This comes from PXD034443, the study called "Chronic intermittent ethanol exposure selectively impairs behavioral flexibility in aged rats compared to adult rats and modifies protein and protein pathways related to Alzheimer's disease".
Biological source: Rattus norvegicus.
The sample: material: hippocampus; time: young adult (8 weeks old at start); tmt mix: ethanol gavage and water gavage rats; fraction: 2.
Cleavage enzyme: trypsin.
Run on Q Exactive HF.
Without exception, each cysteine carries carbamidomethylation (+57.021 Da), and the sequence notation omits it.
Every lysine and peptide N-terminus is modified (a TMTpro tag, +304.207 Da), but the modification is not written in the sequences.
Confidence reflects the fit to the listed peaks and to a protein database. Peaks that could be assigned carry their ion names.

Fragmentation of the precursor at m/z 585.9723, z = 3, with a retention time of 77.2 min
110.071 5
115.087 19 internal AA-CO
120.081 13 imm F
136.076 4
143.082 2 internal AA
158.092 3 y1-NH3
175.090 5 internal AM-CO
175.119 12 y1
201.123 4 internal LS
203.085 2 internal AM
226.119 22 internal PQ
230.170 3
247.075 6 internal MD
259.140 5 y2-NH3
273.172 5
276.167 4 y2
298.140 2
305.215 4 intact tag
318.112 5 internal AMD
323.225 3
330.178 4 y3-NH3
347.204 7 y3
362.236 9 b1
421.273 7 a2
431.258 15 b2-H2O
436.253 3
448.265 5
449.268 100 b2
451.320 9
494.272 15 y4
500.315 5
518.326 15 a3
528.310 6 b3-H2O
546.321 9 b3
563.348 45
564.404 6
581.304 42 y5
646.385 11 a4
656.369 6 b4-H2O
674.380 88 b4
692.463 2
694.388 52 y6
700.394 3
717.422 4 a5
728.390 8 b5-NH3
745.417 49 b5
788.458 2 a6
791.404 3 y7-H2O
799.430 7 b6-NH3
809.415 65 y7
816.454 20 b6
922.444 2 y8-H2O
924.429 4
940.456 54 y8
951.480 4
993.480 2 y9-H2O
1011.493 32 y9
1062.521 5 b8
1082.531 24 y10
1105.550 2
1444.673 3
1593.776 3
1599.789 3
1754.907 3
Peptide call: GSPQAAMDLSFATR
Assignment confidence: 99%
Lower-ranked matches: none close
PTMs: only the fixed ones; Formula: C69[13C]7H123N19[15N]2O24S; Monoisotopic mass: 1754.8946 Da; Mass error: +0.3 ppm; Matched intensity: 86%; Bonds covered: 13 of 13; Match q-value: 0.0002; Taxon: Rattus norvegicus